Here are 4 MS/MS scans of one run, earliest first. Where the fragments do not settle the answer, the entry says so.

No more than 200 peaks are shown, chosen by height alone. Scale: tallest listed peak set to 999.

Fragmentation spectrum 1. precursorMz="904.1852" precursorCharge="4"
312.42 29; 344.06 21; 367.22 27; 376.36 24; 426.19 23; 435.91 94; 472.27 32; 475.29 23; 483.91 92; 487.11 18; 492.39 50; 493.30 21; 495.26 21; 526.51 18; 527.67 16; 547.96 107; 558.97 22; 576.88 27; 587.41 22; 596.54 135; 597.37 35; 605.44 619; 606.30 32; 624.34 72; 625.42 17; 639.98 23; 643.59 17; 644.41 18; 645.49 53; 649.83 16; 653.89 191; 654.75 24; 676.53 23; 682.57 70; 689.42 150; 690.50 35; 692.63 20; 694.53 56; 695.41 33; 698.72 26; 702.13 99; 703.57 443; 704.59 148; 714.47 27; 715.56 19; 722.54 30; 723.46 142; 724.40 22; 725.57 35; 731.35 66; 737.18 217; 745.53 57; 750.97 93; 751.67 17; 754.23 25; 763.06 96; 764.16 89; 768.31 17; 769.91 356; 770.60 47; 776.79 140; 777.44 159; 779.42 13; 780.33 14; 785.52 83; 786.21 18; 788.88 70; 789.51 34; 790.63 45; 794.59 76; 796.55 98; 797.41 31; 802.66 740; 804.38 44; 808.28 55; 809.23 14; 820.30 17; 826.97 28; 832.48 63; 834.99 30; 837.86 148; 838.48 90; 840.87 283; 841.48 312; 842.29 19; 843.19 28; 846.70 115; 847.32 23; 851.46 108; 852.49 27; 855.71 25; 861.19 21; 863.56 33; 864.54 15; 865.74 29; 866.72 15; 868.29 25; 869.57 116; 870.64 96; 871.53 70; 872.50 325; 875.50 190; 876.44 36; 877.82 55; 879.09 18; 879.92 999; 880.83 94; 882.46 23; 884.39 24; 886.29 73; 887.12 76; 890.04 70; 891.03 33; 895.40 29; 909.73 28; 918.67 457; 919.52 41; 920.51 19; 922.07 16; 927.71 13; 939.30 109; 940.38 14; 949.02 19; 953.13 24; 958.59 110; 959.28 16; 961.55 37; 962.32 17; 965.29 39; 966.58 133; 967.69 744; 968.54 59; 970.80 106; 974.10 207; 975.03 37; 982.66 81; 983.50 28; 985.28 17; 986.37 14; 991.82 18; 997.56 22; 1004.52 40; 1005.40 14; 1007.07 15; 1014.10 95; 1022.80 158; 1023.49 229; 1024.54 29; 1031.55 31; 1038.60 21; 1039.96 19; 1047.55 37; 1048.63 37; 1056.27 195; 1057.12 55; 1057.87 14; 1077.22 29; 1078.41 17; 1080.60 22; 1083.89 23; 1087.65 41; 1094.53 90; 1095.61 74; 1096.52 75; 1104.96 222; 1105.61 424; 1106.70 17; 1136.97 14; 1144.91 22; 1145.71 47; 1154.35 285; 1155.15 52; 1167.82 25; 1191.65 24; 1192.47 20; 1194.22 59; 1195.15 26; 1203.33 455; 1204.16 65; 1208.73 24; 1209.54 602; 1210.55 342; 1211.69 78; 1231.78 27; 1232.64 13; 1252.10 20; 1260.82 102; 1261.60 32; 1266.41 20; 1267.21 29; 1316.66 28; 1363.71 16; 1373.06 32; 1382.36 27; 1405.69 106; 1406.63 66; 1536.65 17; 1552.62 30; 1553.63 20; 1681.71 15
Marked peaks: {"376.36": "y1", "435.91": "y3++", "750.97": "y8++", "837.86": "y10++", "939.30": "y12++", "967.69": "y13++", "1104.96": "y15++", "737.18": "y15+++", "1203.33": "y17++", "802.66": "y17+++", "1260.82": "y18++", "367.22": "b1", "495.26": "b2", "624.34": "b3", "723.46": "b4", "851.46": "b5", "966.58": "b6", "483.91": "b6++", "1094.53": "b7", "547.96": "b7++", "1209.54": "b8", "605.44": "b8++", "653.89": "b9++", "1405.69": "b10", "703.57": "b10++", "1552.62": "b11", "776.79": "b11++", "869.57": "b13++", "970.80": "b15++", "1014.10": "b16++", "702.13": "y8-H3PO4++", "846.70": "y11-H3PO4++", "918.67": "y13-H3PO4++", "982.66": "y14-H3PO4++", "1056.27": "y15-H3PO4++", "769.91": "y17-H3PO4+++ or y16+++", "840.87": "b12++ or y18+++", "958.59": "y13-H2O++ or y21-H2O+++", "1154.35": "y17-H3PO4++ or y16++", "879.92": "parent-H3PO4++++", "625.42": "b3 13C", "724.40": "b4 13C", "852.49": "b5 13C", "1095.61": "b7 13C", "1210.55": "b8 13C", "1406.63": "b10 13C", "1553.63": "b11 13C"}
Interpretation: (tmt)-HQEVQDQDPVFQGSDSSGYQS(ph)DHK(tmt)K(tmt)
Confidence: 75%
Other possibilities: (tmt)-HQEVQDQDPVFQGSDSS(ph)GYQSDHK(tmt)K(tmt) 15%
Same sequence; the site is what is uncertain.
Precursor neutral mass: 3612.712 Da

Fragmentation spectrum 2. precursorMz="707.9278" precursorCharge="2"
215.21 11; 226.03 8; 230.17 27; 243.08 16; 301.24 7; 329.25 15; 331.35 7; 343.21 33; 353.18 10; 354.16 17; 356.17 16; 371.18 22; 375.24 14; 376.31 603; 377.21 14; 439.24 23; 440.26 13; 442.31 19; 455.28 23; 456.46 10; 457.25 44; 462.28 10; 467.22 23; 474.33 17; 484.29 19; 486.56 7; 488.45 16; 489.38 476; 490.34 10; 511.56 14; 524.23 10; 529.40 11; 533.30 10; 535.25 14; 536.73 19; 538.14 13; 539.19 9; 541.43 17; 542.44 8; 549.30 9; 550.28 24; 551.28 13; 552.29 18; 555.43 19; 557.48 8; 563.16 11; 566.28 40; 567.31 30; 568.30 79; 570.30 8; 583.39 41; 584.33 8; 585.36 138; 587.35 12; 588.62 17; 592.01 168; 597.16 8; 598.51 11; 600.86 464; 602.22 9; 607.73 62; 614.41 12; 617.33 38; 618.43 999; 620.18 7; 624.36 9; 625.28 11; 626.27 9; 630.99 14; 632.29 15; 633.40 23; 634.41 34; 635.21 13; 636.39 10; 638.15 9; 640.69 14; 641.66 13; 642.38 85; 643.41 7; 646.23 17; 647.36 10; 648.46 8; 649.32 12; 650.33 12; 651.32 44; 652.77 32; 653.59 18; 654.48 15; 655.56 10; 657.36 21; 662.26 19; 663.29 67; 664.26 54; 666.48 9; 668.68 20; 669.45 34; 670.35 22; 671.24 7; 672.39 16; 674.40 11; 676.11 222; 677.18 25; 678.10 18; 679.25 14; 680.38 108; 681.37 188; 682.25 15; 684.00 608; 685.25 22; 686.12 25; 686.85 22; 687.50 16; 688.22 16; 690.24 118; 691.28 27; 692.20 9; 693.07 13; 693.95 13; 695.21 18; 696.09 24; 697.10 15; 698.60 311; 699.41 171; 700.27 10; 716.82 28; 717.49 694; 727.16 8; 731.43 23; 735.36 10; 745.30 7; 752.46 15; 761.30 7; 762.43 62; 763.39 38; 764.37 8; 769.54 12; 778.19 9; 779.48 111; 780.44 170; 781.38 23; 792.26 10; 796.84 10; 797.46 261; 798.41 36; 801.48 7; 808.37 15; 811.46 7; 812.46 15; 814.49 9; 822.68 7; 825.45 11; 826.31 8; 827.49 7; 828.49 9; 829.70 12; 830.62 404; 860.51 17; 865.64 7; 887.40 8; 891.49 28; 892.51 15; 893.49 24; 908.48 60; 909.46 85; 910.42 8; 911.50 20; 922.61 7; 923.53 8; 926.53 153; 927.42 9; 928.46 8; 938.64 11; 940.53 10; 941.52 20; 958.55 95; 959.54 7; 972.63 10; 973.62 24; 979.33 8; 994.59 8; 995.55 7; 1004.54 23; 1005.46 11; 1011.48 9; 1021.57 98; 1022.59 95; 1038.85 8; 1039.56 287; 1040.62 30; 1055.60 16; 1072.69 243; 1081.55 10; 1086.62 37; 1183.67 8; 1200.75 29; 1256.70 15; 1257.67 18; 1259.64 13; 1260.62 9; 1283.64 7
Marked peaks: {"376.31": "y1", "489.38": "y2", "618.43": "y3", "717.49": "y4", "830.62": "y5", "958.55": "y6", "1072.69": "y7", "1200.75": "y8", "600.86": "y8++", "343.21": "b3", "457.25": "b4", "585.36": "b5", "797.46": "b7", "926.53": "b8", "1039.56": "b9", "592.01": "y8-H2O++", "439.24": "b4-H2O", "568.30": "b5-NH3", "680.38": "b6-H2O", "681.37": "b6-NH3", "779.48": "b7-H2O", "780.44": "b7-NH3", "908.48": "b8-H2O", "909.46": "b8-NH3", "1021.57": "b9-H2O", "377.21": "y1 13C", "490.34": "y2 13C", "682.25": "b6-NH3 13C", "781.38": "b7-NH3 13C", "798.41": "b7 13C", "910.42": "b8-NH3 13C", "927.42": "b8 13C", "959.54": "y6 13C", "1040.62": "b9 13C"}
Interpretation: TLQNQLVELK(tmt)
Confidence: 99%
Precursor error: +1.1 ppm; Matched intensity: 60%; Backbone bonds with an ion: 8 of 9; Precursor neutral mass: 1413.841 Da; Order not fixed by the main ion series: T1-L2

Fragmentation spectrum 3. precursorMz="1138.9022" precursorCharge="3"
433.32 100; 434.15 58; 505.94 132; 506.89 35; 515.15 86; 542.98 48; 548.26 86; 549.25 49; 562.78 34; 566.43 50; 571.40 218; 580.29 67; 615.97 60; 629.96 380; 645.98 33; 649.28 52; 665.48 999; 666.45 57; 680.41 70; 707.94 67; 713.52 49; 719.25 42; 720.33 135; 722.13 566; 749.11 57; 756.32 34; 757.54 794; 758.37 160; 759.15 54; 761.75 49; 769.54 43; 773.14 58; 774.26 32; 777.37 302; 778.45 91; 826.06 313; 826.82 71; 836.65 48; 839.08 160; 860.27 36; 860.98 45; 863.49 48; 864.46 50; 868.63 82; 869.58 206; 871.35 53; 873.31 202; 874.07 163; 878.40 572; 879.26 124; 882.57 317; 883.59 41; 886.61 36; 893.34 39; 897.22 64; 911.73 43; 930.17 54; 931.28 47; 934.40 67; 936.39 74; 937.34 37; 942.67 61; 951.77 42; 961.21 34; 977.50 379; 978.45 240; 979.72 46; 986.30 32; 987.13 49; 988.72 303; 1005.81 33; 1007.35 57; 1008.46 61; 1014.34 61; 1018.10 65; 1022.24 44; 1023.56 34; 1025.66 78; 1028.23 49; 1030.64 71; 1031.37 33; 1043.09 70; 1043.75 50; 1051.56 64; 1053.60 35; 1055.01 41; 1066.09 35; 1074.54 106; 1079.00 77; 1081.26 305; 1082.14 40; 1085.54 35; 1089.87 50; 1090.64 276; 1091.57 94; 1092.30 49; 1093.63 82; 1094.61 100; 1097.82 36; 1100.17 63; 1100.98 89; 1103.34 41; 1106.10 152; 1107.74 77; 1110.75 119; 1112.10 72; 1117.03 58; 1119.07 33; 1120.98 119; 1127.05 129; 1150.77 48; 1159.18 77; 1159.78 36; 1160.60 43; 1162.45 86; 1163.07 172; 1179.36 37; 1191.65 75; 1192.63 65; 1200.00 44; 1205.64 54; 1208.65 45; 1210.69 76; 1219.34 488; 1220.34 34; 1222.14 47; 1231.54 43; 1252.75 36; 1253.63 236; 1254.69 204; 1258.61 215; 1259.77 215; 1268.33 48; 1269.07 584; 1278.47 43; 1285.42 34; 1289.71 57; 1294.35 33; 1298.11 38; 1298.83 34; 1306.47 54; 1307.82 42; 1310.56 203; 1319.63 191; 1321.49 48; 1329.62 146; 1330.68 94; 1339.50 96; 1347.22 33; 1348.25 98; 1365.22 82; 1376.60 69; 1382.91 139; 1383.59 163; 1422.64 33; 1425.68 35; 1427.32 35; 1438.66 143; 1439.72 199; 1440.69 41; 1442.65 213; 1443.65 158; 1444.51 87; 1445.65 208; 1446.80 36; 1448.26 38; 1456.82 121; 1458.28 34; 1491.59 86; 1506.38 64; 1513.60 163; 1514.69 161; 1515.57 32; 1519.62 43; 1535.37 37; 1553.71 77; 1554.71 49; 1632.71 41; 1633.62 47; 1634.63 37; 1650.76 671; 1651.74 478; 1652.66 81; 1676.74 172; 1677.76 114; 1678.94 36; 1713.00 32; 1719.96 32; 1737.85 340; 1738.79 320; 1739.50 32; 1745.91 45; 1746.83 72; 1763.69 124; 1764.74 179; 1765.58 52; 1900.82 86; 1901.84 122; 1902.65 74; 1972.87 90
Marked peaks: {"433.32": "y2", "548.26": "y3", "720.33": "y5", "777.37": "y6", "878.40": "y7", "977.50": "y8", "1090.64": "y9", "1253.63": "y10", "1438.66": "y12", "1553.71": "y13", "1650.76": "y14", "826.06": "y14++", "1737.85": "y15", "869.58": "y15++", "1900.82": "y16", "680.41": "b4", "1258.61": "b9", "629.96": "b9++", "1329.62": "b10", "665.48": "b10++", "1442.65": "b11", "722.13": "b11++", "757.54": "b12++", "1676.74": "b13", "839.08": "b13++", "882.57": "b14++", "988.72": "b16++", "1081.26": "b18++", "1162.45": "b19++", "1219.34": "b20++", "1269.07": "b21++", "1319.63": "b22++", "1491.59": "b26++", "778.45": "y6 13C", "879.26": "y7 13C", "978.45": "y8 13C", "1091.57": "y9 13C", "1254.69": "y10 13C", "1259.77": "b9 13C", "1330.68": "b10 13C", "1443.65": "b11 13C", "1554.71": "y13 13C", "1651.74": "y14 13C", "1677.76": "b13 13C", "1738.79": "y15 13C", "1901.84": "y16 13C"}
Interpretation: (tmt)-QQGHFNSMVALAYSPDGQYIVTGGDDGK(tmt) at M+1
Confidence: 95%
Matched intensity: 55%; Backbone bonds with an ion: 17 of 27; Precursor neutral mass: 3413.685 Da (M+1 peak); Order not fixed by the main ion series: Q1-H4, F5-V9, G17-Q18, G24-D25, G27-K28

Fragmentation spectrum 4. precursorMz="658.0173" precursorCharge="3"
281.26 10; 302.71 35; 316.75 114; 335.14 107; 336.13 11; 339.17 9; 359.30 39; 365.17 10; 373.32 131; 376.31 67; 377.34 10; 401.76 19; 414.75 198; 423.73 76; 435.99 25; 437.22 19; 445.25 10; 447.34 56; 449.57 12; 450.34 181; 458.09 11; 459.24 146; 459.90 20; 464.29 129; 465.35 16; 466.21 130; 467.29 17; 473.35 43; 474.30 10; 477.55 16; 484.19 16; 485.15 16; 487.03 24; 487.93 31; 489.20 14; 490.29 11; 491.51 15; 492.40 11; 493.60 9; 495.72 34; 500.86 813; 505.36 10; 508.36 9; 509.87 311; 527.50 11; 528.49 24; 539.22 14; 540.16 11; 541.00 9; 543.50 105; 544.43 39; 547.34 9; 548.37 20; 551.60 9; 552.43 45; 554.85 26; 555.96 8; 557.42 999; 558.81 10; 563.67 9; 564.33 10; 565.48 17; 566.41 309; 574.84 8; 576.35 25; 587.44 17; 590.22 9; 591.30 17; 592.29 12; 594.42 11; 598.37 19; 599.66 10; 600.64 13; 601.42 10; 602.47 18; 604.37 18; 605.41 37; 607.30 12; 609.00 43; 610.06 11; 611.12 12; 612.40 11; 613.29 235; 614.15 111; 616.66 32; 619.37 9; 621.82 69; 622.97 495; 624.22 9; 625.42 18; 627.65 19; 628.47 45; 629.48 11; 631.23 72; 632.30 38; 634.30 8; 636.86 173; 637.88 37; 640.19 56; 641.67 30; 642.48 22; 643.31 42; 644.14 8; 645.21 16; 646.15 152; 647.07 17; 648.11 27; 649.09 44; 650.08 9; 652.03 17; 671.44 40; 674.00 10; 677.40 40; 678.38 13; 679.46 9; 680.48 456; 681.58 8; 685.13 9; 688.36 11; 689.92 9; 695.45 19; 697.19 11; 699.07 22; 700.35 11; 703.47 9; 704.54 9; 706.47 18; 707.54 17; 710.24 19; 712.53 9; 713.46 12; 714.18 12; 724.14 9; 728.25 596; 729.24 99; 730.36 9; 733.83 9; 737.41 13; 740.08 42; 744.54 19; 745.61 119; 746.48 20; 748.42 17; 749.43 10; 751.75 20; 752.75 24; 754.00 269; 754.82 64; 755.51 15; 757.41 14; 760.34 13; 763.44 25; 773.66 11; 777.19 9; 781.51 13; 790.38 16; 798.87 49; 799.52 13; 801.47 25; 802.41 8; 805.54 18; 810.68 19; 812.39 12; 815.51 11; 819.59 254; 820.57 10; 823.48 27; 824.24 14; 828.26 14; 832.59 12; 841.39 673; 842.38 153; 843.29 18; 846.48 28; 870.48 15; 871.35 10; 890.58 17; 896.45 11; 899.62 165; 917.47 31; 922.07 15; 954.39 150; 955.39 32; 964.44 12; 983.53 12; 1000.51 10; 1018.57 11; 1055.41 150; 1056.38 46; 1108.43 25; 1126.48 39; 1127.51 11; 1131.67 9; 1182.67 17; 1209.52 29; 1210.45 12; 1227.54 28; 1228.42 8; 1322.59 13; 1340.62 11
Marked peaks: {"335.14": "y2", "466.21": "y3", "613.29": "y4", "728.25": "y5", "841.39": "y6", "954.39": "y7", "1055.41": "y8", "528.49": "y8++", "1126.48": "y9", "1227.54": "y10", "464.29": "b2", "316.75": "b4++", "373.32": "b5++", "846.48": "b6", "423.73": "b6++", "917.47": "b7", "459.24": "b7++", "509.87": "b8++", "566.41": "b9++", "622.97": "b10++", "680.48": "b11++", "754.00": "b12++", "819.59": "b13++", "899.62": "b14++", "414.75": "b6-H2O++", "450.34": "b7-H2O++", "500.86": "b8-H2O++", "557.42": "b9-H2O++", "465.35": "b2 13C", "467.29": "y3 13C", "614.15": "y4 13C", "729.24": "y5 13C", "842.38": "y6 13C", "955.39": "y7 13C", "1056.38": "y8 13C", "1127.51": "y9 13C", "1228.42": "y10 13C"}
Interpretation: (tmt)-PHPAITATLLDFMC(cam)R
Confidence: 99%
Precursor error: +1.4 ppm; Matched intensity: 68%; Backbone bonds with an ion: 12 of 14; Precursor neutral mass: 1971.030 Da; Order not fixed by the main ion series: P1-H2, P3-A4

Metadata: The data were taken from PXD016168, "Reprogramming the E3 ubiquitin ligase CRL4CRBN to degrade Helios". The sample was obtained from Homo sapiens. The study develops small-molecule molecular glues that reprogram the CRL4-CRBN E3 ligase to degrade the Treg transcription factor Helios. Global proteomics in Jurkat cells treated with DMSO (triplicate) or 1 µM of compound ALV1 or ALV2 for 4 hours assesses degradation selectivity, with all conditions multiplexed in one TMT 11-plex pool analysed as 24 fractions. Conditions of this sample: run type: fraction series; strain: Jurkat; material: cells; health: T-cell acute lymphoblastic leukemia cell line; time: 4 hours; tmt channels: vehicle (DMSO) x3, ALV1 1 µM, ALV2 1 µM; fraction: 4. The digesting enzyme was trypsin. Spectra were recorded on Orbitrap Fusion Lumos using CID fragmentation. Fragments were measured at unit resolution, so match them within 0.5 m/z.